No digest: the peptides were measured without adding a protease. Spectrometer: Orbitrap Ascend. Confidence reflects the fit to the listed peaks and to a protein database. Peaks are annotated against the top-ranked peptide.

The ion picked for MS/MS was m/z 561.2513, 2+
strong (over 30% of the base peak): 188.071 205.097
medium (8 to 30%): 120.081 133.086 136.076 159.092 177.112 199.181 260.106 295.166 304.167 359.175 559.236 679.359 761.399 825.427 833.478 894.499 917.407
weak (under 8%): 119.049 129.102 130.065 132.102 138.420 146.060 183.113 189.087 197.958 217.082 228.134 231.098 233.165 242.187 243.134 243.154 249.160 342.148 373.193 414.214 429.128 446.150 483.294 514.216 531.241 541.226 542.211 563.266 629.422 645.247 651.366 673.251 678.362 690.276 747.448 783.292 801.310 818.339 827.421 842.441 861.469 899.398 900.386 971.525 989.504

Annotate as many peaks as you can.
immonium W 159.09, a2+ 189.09, y1+ 205.10, b2+ 217.08, y2+ 304.17, NIM internal 359.18, IMQ internal 373.19, y3-H2O+ 414.21, b4-NH3+ 429.13, b4+ 446.15, a5+ 531.24, b5-H2O+ 541.23, b5-NH3+ 542.21, b5+ 559.24, y4+ 563.27, b6-NH3+ 673.25, b6+ 690.28, b7-NH3+ 801.31, b7+ 818.34, b8-H2O+ 899.40, b8-NH3+ 900.39, b8+ 917.41

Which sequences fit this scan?
SEDNIMQVW (99%)

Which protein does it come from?
Histone-binding protein RBBP4 (RBBP4, Q09028), residues 394 to 402.

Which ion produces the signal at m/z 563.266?
The identity of the m/z 563.266 peak is y4+: the last 4 residues (MQVW), charge 1+.